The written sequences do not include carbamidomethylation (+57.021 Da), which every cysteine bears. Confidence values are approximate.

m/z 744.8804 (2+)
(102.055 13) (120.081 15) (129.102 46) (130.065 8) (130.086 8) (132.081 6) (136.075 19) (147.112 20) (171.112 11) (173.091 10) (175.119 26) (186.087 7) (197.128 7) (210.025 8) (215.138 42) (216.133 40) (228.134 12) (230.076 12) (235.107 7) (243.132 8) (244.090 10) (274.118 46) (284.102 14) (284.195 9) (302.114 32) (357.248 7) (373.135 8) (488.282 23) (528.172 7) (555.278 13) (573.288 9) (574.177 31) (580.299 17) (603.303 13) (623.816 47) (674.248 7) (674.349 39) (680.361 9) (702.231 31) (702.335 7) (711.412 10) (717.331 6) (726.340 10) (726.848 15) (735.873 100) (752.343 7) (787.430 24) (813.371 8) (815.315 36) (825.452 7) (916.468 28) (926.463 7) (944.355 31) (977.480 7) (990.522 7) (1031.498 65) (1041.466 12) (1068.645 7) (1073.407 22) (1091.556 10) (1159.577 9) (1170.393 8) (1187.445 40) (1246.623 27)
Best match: EISKDEIADALER, probability 0.99
Calculated mass: 1487.7468 Da
Error: -0.3 ppm
Matched intensity: 46%
Bond coverage: 10 of 12
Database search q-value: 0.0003
Residues whose order the peaks leave open: A10-E12
Peaks accounted for:
mz,ion
735.873,p-H2O²⁺
1031.498,y9
623.816,y11²⁺
215.138,a2
216.133,int. SK
674.349,y6
916.468,y8
1246.623,y11
175.119,y1
787.430,y7
488.282,y4
580.299,y10²⁺
102.055,a1
603.303,y5
555.278,b5-H2O
573.288,b5
1159.577,y10
680.361,y12²⁺
243.132,b2
702.335,b6

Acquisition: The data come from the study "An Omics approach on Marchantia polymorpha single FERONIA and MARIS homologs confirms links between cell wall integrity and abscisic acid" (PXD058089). Sampled organism(s): Marchantia polymorpha. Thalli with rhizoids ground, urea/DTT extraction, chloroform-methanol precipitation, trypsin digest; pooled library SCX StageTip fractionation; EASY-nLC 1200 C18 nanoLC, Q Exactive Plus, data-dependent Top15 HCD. Sample details: run type: fraction series; material: thallus with rhizoids; pooled conditions: Tak-1, Tak-2, Mpfer-1, Mpmri-1; extract: strong cation exchange fractionation; fraction: SCX fraction 5. Digestion of the proteins employed trypsin. For these measurements the instrument was Q Exactive Plus and fragmentation was done by HCD.